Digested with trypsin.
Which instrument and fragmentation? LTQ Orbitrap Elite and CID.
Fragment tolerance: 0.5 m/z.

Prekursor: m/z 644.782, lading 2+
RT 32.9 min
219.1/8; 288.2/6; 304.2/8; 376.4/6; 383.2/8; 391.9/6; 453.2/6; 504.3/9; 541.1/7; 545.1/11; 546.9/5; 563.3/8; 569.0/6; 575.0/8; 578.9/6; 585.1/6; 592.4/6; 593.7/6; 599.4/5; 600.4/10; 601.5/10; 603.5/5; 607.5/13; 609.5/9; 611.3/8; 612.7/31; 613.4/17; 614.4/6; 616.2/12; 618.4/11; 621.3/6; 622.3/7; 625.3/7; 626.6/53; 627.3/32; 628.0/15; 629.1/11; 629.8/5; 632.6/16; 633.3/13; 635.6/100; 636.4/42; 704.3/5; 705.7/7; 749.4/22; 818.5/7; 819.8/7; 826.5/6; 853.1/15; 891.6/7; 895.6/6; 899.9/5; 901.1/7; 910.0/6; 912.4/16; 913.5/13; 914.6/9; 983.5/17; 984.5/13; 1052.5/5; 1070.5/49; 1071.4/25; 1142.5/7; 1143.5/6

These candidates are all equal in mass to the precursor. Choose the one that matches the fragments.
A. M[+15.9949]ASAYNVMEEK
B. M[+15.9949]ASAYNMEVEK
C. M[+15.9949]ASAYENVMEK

B

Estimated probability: 0.99
Matched peaks: b2+ at 219.1 | b3-H2O+ at 288.2 | y4+ at 504.3 | y5-NH3+ at 618.4 | y6+ at 749.4 | y7+ at 912.4 | y8+ at 983.5 | y8+ iso1 at 984.5 | y9-H2O+ at 1052.5 | y9+ at 1070.5 | y9+ iso1 at 1071.4 | b10+ at 1142.5